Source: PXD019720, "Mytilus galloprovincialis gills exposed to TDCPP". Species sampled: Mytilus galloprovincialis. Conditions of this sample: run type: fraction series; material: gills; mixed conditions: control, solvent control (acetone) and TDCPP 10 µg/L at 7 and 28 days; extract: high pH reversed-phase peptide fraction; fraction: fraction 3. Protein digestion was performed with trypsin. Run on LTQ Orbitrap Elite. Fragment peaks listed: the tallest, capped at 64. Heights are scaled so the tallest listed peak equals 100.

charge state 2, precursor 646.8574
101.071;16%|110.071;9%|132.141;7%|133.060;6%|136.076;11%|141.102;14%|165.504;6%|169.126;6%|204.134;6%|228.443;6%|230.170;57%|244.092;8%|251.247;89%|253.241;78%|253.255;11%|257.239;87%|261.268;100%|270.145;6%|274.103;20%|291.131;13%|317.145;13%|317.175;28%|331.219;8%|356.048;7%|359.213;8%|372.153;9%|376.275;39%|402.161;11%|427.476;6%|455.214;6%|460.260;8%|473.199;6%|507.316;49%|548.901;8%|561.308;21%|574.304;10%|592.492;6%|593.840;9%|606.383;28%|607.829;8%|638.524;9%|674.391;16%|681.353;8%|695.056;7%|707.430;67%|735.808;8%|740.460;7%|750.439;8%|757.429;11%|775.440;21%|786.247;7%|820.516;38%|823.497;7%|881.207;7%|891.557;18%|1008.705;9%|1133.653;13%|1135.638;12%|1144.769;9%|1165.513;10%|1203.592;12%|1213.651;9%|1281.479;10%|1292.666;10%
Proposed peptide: TGDQAITVMK(tmt)
Est. probability: 99%
Next best: -
Modifications: a TMT 6/10/11-plex tag on K10; Calculated mass: 1291.7009 Da; Precursor mass error: -0.5 ppm; From protein: ODAD1 central coiled coil region domain-containing protein (MGAL_10B011298, A0A8B6CX54); Residues: 92-101
Interpreted peaks:
- y4, 707.430
- intact tag, 230.170
- y2, 507.316
- y1, 376.275
- y5, 820.516
- y3, 606.383
- b3, 274.103
- y6, 891.557
- immonium Q, 101.071
- b4, 402.161
- int. GDQA, 372.153
- b5, 473.199